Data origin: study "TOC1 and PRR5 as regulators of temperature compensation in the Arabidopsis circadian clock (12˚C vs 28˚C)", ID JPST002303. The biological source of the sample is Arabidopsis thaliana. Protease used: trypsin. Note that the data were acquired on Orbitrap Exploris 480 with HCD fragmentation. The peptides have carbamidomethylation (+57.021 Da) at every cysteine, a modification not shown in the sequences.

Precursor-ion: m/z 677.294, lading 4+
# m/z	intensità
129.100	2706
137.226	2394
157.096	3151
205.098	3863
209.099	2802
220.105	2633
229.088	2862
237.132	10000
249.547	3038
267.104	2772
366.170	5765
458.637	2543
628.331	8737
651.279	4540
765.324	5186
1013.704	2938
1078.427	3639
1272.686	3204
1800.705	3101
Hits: {"VHEPGSHNQEEGIDVNNANNHEHE": 0.60}
Marked peaks: y9 1078.427, b2 237.132, b3 366.170, b12^2 651.279, b14^2 765.324, y2-18 267.104